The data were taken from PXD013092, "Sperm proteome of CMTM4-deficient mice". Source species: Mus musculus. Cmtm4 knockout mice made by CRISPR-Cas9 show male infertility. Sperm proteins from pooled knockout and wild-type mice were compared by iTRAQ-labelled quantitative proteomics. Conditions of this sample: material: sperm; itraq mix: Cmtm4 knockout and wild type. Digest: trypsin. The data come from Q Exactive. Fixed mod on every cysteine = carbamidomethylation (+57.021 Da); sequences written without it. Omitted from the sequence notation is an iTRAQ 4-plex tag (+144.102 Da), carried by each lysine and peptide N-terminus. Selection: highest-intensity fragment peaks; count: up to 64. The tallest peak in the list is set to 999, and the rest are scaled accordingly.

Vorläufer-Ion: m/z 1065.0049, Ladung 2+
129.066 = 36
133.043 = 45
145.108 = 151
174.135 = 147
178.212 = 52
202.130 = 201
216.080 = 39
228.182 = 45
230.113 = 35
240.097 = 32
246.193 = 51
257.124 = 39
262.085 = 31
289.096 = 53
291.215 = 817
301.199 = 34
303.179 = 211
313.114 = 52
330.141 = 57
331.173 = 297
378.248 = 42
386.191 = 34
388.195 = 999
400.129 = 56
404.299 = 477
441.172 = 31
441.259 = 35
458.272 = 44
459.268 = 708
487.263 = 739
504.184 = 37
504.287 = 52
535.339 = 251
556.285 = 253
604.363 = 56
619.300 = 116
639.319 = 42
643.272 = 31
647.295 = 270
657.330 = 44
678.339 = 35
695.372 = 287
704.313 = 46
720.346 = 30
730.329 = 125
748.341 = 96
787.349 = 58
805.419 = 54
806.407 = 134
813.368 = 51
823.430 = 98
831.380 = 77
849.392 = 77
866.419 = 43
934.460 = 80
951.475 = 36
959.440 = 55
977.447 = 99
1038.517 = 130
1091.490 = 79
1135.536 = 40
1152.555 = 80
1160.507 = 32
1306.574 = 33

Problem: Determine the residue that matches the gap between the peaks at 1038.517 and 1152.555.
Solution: It works out to 114.038, which fits asparagine (N) (residue mass 114.043).

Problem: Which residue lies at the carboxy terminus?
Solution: Lysine [K].

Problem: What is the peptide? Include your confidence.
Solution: GEGVCTTQNSQQCMLK
Confidence: firm, 99%

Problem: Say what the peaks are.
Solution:
ion	m/z
b3	388.20
y1	291.22
b4	487.26
a4	459.27
y2	404.30
b2	331.17
y4	695.37
b5	647.30
y3	535.34
a2	303.18
b1	202.13
cleaved tag	145.11
a1	174.14
y5-NH3	806.41
y7	1038.52
b6-H2O	730.33
a5	619.30
b8	977.45
y5	823.43
b6	748.34
y8	1152.56
y6-NH3	934.46
b9	1091.49
b7	849.39
b7-H2O	831.38
int QNS	330.14
b8-H2O	959.44
int QC	289.10
y12-NH3^2+	813.37
C(cam) immonium	133.04
y8-NH3	1135.54
int QQ	257.12
int SQQC	504.18
y4-NH3	678.34
int TQ	230.11
b11	1306.57
b10-H2O	1160.51
int CT	262.09
a6	720.35

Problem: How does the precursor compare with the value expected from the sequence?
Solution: theoretical_mz=1065.0050; error=-0.1 ppm.

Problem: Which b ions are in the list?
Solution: b1, b2, b3, b4, b5, b6, b7, b8, b9 and b11.